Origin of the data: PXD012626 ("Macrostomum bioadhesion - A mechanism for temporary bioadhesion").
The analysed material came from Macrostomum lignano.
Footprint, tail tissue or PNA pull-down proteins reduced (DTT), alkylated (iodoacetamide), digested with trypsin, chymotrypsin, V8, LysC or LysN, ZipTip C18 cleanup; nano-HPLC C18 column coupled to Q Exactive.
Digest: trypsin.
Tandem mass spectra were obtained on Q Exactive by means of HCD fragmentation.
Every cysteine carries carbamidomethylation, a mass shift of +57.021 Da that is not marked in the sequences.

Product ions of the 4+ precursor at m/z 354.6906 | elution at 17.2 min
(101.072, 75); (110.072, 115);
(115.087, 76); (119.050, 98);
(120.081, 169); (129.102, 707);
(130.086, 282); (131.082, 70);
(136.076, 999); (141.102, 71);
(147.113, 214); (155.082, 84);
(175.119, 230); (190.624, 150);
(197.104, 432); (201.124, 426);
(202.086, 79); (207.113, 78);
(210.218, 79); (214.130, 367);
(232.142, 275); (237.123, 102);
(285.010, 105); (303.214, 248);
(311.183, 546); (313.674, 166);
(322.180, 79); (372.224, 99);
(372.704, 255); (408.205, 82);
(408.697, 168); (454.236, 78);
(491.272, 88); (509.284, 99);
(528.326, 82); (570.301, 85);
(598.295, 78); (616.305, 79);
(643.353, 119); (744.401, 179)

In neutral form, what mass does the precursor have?
First m/z − 1.00728, then × 4: 1414.733 Da.

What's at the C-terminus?
It is lysine (K).

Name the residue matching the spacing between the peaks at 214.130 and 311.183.
Gap 97.053: proline (P), residue mass 97.053.

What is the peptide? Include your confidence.
1) GRPPTYTDRPGAK	99%

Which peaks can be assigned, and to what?
136.076 -> imm(Y); 129.102 -> y1-18; 311.183 -> b3; 197.104 -> b2-17; 201.124 -> y2-17; 214.130 -> b2; 130.086 -> y1-17; 372.704 -> y7(2+); 147.113 -> y1; 744.401 -> y7; 643.353 -> y6; 372.224 -> y4; 509.284 -> b5; 491.272 -> b5-18; 155.082 -> int. PG; 528.326 -> y5; 322.180 -> y6(2+); 454.236 -> y8(2+)

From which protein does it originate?
Pyruvate carboxylase (A0A1I8GUR2), residues 978 to 990; the same sequence is also encoded elsewhere (other genes: 4).